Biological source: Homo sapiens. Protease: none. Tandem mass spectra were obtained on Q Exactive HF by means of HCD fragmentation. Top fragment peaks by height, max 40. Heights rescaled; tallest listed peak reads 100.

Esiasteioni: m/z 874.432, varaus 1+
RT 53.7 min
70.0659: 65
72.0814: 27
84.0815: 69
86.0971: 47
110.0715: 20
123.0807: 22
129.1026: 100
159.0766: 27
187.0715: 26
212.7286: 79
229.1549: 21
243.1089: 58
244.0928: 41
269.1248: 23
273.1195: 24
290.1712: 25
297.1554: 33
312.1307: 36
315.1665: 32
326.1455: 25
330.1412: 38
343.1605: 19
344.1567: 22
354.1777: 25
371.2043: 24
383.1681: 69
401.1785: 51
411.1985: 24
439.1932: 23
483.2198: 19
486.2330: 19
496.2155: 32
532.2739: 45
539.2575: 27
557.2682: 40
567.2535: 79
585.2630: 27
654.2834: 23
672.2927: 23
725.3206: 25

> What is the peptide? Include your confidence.
GEGVGGGASAL
Certainty: confident, 99%
Runners-up: none found

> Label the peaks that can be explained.
b8-H2O (567.25), internal GGGA (243.11), imm. L/I (86.10), y7 (532.27), b3 (244.09), a8 (557.27), a4 (315.17), b7-H2O (496.22), imm. V (72.08), b8 (585.26), a2 (159.08), b2 (187.07), b10-H2O (725.32), y3 (290.17), internal GGAS (273.12), b9-H2O (654.28), b6-H2O (439.19), b9 (672.29), b4 (343.16)

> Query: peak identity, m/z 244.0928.
m/z 244.0928 is due to b3, that is, the first 3 residues (GEG), charge 1+.

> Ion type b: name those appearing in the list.
b2, b3, b4, b8 and b9.

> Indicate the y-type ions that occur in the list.
y3 and y7.

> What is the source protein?
Cytosolic carboxypeptidase-like protein 5 (AGBL5, Q8NDL9), residues 32 to 42.